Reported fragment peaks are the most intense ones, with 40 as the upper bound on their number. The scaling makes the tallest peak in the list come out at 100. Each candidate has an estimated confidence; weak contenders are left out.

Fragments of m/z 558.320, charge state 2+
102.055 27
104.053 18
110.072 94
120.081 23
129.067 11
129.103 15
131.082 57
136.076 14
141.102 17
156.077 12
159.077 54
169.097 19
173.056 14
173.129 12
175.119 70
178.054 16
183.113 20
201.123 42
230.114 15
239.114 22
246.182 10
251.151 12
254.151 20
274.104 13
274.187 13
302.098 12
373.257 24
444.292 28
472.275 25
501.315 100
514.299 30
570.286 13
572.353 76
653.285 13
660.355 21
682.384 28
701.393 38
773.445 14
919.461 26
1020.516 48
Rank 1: LSAALTSPEVK [probable]
PTMs: none
Elemental formula: C49H86N12O17
Calculated mass: 1114.6234 Da
Matched intensity: 18%
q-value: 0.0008
Fragment matches: 246.182 (y(2)); 472.275 (y(4)); 660.355 (y(6)); 773.445 (y(7)); 201.123 (b(2)); 129.103 (y(1)-H2O); 183.113 (b(2)-H2O); 254.151 (b(3)-H2O); 173.129 (a(2)); 102.055 (immonium E)

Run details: The enzyme used for digestion was trypsin. Recorded on Orbitrap Fusion. Peaks come from MaxQuant's processed lists, in which most multiply charged fragments are given as 1+.